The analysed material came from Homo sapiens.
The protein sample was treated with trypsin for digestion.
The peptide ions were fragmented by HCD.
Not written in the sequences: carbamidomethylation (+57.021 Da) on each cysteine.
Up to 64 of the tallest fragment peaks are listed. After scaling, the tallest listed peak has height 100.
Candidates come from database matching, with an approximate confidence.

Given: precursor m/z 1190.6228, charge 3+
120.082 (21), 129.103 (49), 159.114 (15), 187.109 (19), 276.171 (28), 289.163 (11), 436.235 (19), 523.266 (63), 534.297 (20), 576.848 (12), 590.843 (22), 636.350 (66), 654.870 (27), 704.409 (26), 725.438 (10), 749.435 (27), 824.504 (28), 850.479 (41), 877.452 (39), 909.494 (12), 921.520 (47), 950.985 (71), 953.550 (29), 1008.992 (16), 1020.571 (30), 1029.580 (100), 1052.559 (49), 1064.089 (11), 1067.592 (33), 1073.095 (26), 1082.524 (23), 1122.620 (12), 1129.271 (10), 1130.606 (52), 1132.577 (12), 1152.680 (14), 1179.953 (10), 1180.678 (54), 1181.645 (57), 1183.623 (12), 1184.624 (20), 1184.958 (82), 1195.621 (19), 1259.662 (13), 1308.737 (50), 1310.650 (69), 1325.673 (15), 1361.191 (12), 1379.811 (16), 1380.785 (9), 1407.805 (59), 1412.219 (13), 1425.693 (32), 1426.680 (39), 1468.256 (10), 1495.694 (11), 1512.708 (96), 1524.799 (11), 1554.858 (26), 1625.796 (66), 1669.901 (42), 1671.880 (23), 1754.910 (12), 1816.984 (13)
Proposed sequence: SVTPARIVENIQVFDFKLSDEEMATILSFNR (99%)
Modifications: none | Chemical formula: C159H253N41O50S | Monoisotopic mass: 3568.8236 Da | Precursor error: +6.4 ppm | Share of listed intensity explained: 80% | Bonds covered: 23 of 30 | Protein match: Aldo-keto reductase family 1 member B10 (AKR1B10, O60218) | Organism: Homo sapiens | Neutral mass: 3568.847 Da | Order not shown by the fragments: S1-V2, T3-I7, N30-R31
Ions assigned: 289.163 is y2 +NR; 436.235 is y3 +F; 523.266 is y4 +S; 636.350 is y5 +L; 749.435 is y6 +I; 850.479 is y7 +T; 921.520 is y8 +A; 1052.559 is y9 +M; 1310.650 is y11 +EE; 1425.693 is y12 +D; 1512.708 is y13 +S; 1625.796 is y14 +L; 877.452 is y15²⁺ +K; 950.985 is y16²⁺ +F; 187.109 is b2 +SV; 725.438 is b7; 824.504 is b8 +V; 953.550 is b9 +E; 1067.592 is b10 +N; 534.297 is b10²⁺; 1180.678 is b11 +I; 590.843 is b11²⁺; 1308.737 is b12 +Q; 654.870 is b12²⁺; 1407.805 is b13 +V; 704.409 is b13²⁺; 1554.858 is b14 +F; 1669.901 is b15 +D; 1816.984 is b16 +F; 1029.580 is b18²⁺ +KL; 1073.095 is b19²⁺ +S; 1130.606 is b20²⁺ +D; 1259.662 is b22²⁺ +EE; 1495.694 is y13-NH3; 1020.571 is b18-H2O²⁺; 1064.089 is b19-H2O²⁺; 159.114 is a2; 1152.680 is a11; 1379.811 is a13; 1184.624 is precursor-H2O³⁺; 1184.958 is precursor-NH3³⁺; 276.171 is internal FK; 120.082 is Imm-F